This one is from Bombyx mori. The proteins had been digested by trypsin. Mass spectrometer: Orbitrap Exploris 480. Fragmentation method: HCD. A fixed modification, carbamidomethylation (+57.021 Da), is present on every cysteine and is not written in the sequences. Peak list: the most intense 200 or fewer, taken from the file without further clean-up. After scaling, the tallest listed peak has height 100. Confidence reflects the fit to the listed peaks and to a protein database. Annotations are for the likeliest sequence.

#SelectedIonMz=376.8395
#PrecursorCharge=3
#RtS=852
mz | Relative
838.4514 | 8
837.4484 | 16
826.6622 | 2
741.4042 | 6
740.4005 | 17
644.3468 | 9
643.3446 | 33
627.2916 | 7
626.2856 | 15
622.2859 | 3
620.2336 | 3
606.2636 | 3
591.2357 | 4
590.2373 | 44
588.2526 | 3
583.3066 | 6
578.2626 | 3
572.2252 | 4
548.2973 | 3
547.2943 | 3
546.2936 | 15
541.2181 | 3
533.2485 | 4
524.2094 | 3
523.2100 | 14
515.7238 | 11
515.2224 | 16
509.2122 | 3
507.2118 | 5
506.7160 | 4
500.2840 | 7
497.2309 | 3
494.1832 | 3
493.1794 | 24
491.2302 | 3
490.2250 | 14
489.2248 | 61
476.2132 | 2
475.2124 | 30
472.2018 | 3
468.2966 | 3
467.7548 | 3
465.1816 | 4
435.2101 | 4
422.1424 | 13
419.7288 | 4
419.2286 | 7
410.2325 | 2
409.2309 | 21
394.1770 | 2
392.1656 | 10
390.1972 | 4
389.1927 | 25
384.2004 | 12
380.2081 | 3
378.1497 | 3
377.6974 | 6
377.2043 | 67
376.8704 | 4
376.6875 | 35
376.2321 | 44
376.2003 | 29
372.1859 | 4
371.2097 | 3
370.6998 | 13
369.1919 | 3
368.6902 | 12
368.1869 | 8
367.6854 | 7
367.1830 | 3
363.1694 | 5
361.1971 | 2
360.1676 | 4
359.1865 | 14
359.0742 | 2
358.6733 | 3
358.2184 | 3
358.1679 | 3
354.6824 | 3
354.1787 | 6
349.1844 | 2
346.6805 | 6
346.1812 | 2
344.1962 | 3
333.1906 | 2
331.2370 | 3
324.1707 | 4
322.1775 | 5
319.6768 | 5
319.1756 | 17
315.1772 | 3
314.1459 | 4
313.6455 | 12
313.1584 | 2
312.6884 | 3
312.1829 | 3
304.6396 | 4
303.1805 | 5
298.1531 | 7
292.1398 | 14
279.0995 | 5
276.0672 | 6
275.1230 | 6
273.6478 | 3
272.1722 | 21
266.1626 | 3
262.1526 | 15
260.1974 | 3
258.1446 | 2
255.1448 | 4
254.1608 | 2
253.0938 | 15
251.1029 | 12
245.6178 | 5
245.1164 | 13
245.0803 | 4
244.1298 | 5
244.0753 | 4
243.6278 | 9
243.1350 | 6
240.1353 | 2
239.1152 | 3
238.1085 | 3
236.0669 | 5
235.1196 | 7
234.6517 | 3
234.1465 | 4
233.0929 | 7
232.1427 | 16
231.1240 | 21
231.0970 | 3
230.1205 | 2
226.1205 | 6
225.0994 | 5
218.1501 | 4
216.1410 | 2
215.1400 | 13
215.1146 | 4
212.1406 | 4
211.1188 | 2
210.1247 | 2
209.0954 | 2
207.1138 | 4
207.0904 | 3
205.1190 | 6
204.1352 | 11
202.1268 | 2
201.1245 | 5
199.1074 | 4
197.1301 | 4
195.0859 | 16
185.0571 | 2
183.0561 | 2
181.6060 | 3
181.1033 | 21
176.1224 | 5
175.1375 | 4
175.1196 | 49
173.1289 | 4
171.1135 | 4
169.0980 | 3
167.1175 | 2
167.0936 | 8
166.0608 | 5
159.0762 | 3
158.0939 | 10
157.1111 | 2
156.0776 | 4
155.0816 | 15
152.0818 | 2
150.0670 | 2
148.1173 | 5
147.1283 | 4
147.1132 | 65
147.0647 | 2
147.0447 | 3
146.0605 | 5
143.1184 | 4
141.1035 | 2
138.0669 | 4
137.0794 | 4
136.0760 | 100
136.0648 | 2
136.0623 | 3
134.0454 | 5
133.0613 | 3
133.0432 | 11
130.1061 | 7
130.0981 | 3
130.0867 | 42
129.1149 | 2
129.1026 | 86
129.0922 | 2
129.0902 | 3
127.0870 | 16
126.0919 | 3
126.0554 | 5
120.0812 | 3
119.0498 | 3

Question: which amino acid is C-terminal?
R = arginine.

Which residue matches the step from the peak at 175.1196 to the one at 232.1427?
The distance between the peaks is 57.0231, which fits the residue mass of glycine (G), 57.0215.

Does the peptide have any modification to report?
Modifications to report: none.

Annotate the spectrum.
m/z 175.1196: y1 +R
m/z 232.1427: y2 +G
m/z 489.2248: y4 +PC
m/z 245.1164: y4 2+
m/z 626.2856: y5 +H
m/z 313.6455: y5 2+
m/z 435.2101: y7 2+ +DK
m/z 515.2224: y8 2+ +C
m/z 158.0939: y1-NH3
m/z 215.1146: y2-NH3
m/z 472.2018: y4-NH3
m/z 360.1676: b6-H2O 2+
m/z 129.1149: Imm-R
m/z 133.0432: Imm-C(cam)
m/z 176.1224: y1 isotope
m/z 245.6178: y4 2+ isotope
m/z 314.1459: y5 2+ isotope
m/z 490.2250: y4 isotope
m/z 491.2302: y4 2nd isotope
m/z 515.7238: y8 2+ isotope
m/z 627.2916: y5 isotope

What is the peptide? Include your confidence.
* VCDKHPCGR | 99%
Likely also present: HGPPPPHHPR [z=3] - y2 272.1722, b3 292.1398, b4 389.1927, y3 409.2309, y4 546.2936, y5 643.3446, y6 740.4005, y7 837.4484